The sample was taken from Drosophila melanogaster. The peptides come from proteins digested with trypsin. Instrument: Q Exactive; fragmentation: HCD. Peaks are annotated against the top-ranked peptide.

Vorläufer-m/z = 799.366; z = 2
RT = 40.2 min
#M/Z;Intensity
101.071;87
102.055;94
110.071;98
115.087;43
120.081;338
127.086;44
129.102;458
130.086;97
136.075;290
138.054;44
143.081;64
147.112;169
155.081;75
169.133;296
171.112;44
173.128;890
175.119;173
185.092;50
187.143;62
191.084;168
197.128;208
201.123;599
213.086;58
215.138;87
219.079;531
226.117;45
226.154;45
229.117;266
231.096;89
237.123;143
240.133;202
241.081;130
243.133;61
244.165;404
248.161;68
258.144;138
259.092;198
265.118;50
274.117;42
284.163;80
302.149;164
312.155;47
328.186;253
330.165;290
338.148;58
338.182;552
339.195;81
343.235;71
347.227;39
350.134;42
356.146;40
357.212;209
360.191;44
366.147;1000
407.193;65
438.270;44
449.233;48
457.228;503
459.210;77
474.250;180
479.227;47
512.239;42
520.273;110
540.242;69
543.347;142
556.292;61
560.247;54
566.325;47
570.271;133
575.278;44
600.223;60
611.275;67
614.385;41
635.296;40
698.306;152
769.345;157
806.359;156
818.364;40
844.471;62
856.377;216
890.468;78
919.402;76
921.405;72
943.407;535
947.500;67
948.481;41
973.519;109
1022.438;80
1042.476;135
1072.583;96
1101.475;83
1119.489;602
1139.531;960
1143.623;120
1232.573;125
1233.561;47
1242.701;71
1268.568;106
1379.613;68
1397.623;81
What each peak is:
147.112: y1 +K
449.233: y4 +QSS
520.273: y5 +A
635.296: y6 +D
806.359: y8 +GN
1022.438: y10 +TD
1119.489: y11 +P
560.247: y11(2+)
1232.573: y12 +L
219.079: b2 +M[+15.9949]A
366.147: b3 +F
479.227: b4 +L
129.102: y1-H2O
130.086: y1-NH3
1101.475: y11-H2O
155.081: b2-CH4SO
302.149: b3-CH4SO
191.084: a2
338.148: a3
600.223: int. PTDGND
101.071: imm. Q
120.081: imm. F
Best candidate: M[+15.9949]AFLPTDGNDAQSSK, good
Elemental formula: C66H104N18O26S | Calculated monoisotopic mass: 1596.7090 Da | Bond coverage: 9 of 14 | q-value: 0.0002 | Taxon: Drosophila melanogaster | Neutral mass: 1596.717 Da